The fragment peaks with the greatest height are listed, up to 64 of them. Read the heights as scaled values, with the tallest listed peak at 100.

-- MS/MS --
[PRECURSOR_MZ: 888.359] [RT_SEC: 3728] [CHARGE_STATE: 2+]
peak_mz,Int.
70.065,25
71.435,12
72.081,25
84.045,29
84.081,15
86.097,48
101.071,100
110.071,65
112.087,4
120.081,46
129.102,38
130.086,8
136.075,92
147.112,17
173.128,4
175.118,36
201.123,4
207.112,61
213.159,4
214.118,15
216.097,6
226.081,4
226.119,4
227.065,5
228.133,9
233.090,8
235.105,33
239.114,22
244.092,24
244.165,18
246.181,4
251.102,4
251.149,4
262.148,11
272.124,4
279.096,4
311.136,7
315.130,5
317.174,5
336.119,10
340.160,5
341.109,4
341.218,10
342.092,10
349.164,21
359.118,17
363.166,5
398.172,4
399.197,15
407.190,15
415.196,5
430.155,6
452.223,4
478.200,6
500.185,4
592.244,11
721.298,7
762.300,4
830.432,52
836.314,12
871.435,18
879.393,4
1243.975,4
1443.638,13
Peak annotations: 101.071: imm. Q | 136.075: imm. Y | 207.112: a(2)+ | 86.097: imm. L/I | 120.081: imm. F | 175.118: y(1)+ | 235.105: b(2)+ | 84.045: imm. E-H2O | 349.164: y(2)+ | 359.118: QDD internal | 836.314: y(6)+ | 592.244: y(4)+ | 721.298: y(5)+ | 430.155: AQDD internal | 478.200: b(4)+ | 315.130: AQD internal | 363.166: b(3)+ | 762.300: y(12)-H2O++ | 112.087: imm. R-NH3
Proposed peptide: YAQDDFSLDENEC[+71.0371]R
Certainty: confident
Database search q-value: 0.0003; Order not shown by the fragments: Y1-A2, D5-L8, N11-E12

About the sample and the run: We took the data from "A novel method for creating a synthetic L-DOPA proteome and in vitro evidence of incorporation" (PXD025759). Sample: Homo sapiens. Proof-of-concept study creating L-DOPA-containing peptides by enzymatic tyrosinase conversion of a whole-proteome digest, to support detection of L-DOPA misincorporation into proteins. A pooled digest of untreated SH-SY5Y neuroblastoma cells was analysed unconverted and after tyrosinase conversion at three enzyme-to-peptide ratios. The sample: strain: SH-SY5Y; material: cell lysate tryptic digest (pooled, untreated cells); treatment: none (unconverted control digest); dose: none. enzyme=trypsin. Instrument for these spectra: Q Exactive.